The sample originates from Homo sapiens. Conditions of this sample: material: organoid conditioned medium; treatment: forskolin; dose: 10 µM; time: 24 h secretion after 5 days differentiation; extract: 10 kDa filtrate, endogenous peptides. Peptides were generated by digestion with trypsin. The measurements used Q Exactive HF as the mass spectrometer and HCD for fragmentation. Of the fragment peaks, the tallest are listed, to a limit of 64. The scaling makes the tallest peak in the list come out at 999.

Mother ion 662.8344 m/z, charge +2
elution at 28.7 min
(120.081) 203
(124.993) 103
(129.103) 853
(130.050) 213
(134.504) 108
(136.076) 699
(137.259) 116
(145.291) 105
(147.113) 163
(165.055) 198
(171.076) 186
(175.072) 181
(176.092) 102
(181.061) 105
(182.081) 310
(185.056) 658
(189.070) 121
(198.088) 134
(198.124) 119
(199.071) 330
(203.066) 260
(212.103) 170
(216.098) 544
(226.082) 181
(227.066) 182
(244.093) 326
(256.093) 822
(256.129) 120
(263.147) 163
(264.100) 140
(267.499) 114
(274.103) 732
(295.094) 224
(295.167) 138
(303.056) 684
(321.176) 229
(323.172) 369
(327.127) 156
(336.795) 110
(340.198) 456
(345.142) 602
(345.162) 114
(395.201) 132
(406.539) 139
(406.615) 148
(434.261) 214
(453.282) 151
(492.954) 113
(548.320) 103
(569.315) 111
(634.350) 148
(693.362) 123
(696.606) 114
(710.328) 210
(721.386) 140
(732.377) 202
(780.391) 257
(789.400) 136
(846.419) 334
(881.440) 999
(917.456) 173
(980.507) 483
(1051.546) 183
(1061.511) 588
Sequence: DSAAVTSMQISSK (prob. 90%)
PTMs: none | Molecular formula: C53H93N15O22S | Precursor mass error: +15.2 ppm | Share of listed intensity explained: 41% | Bond coverage: 9 of 12 | Precursor neutral mass: 1323.654 Da | Termini: one end was not made by the enzyme | Order taken from the database: D1-S2, M8-Q9
Labelled peaks: [(129.103, "y1-18"), (147.113, "y1"), (175.072, "a2"), (185.056, "b2-18"), (203.066, "b2"), (256.093, "b3-18"), (274.103, "b3"), (321.176, "y3"), (327.127, "b4-18"), (345.142, "b4"), (434.261, "y4"), (693.362, "y6"), (780.391, "y7"), (881.440, "y8"), (980.507, "y9"), (1051.546, "y10")]